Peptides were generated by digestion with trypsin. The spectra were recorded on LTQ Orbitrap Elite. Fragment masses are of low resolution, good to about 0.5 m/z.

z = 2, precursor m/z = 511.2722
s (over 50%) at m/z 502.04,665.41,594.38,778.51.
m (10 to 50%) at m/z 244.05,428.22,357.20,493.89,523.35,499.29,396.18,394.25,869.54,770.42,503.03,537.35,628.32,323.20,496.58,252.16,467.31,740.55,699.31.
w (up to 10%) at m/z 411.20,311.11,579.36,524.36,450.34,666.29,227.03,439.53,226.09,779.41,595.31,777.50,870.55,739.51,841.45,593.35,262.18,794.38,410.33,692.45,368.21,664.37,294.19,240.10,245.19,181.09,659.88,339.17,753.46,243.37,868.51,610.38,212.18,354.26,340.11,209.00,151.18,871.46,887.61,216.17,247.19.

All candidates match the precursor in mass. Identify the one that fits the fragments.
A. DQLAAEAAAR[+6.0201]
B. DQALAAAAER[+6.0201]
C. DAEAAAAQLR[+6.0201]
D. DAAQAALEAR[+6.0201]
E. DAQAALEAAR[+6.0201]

The peptide is DQLAAEAAAR[+6.0201] (A). The counts of b and y ions that match are 17 for A, 10 for B, 3 for C, 5 for D and 7 for E.

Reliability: 99%
Fragment matches: [(181.09, "y1"), (216.17, "a2"), (226.09, "b2-H2O"), (227.03, "b2-NH3"), (244.05, "b2"), (252.16, "y2"), (262.18, "y5²⁺"), (323.20, "y3"), (339.17, "b3-H2O"), (357.20, "b3"), (394.25, "y4"), (410.33, "b4-H2O"), (411.20, "b4-NH3"), (428.22, "b4"), (499.29, "b5"), (502.04, "p-H2O²⁺"), (523.35, "y5"), (524.36, "y5 13C"), (594.38, "y6"), (595.31, "y6 13C"), (610.38, "b6-H2O"), (628.32, "b6"), (665.41, "y7"), (666.29, "y7 13C"), (699.31, "b7"), (753.46, "b8-NH3"), (770.42, "b8"), (778.51, "y8"), (779.41, "y8 13C"), (841.45, "b9")]